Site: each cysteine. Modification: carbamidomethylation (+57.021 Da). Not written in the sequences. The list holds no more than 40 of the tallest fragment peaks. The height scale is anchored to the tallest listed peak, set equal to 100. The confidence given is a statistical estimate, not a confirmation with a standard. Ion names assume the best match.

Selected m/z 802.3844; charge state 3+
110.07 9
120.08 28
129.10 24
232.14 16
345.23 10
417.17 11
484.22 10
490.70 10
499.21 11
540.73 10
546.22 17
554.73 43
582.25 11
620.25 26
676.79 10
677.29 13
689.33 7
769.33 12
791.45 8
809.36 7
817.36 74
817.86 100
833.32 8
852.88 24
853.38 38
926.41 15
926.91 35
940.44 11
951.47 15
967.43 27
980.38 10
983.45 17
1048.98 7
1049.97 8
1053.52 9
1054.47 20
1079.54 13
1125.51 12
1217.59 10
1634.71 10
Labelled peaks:
484.22,y8^2
769.33,y6
940.44,b11
967.43,y8
1053.52,b12
1054.47,y9
1125.51,y10
Interpretation: SAGDEGPAALAIVQASPTDCGVYR
Estimated confidence: highly likely, 90%
PTMs: only the fixed ones
Molecular formula: C101H161N29O37S
Calculated mass: 2404.1329 Da
Explained intensity: 13%
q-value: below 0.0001
From protein: Alpha-protein kinase 3 (Alpk3, Q924C5)
Position in protein: 1299-1322
Observed mass: 2404.131 Da
Order taken from the database: S1-A11, V13-Q14, P17-T18, D19-R24
Probable co-eluting peptide: KYCEHDFQMLFAPCCHQCGEFIIGR, charge 4, m/z 801.60; its peaks: y2 232.14, y3 345.23, y7 791.45, y8 951.47, y9 1079.54

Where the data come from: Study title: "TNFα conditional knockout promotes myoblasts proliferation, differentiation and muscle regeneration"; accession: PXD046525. The origin of the sample is Mus musculus. Conditions of this sample: material: primary myoblasts; genotype: floxed control (Tnf flox); time: 2 days differentiation; extract: nuclear protein fraction. The digesting enzyme was trypsin. Peptides were fragmented with HCD and the spectra were recorded on Orbitrap Exploris 480.